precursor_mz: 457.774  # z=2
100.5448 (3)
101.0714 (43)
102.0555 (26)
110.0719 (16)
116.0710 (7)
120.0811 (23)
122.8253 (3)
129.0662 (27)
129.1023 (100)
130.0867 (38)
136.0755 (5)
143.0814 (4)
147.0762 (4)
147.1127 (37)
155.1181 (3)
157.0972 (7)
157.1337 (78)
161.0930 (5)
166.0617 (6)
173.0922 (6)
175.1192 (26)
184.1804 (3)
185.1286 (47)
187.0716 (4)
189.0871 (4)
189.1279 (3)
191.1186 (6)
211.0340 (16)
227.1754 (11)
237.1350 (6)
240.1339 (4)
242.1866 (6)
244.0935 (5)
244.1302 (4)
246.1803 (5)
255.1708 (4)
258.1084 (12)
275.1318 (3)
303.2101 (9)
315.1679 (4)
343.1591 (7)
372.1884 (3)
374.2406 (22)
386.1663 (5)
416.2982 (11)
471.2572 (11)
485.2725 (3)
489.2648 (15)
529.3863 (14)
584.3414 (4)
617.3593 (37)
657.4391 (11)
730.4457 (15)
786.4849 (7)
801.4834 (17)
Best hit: GAEQILKR (prob. 99%)
Modified residues: none; Molecular formula: C39H71N13O12; Calculated monoisotopic mass: 913.5345 Da; Intensity explained: 24%; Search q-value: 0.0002; Protein: ATP synthase subunit b (atpF, Q0K5M3)
Matched peaks: y1 at 175.1192, y2 at 303.2101, y3 at 416.2982, y4 at 529.3863, y5 at 657.4391, y6 at 786.4849, b2 at 129.0662, b3 at 258.1084, b4 at 386.1663, a2 at 101.0714, immonium E at 102.0555

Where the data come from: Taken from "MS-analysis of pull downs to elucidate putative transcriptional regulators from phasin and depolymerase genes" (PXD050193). Organism of origin: Cupriavidus necator H16. Sample conditions: strain: Re2058/pCB113 (derived from H16); material: promoter pull-down eluate from crude protein extract; medium: mineral salts medium with canola oil and urea; treatment: promoter DNA pull-down. enzyme=trypsin. Mass spectrometer: Q Exactive HF. Charge deconvolution was applied to those fragments whose charge was readable.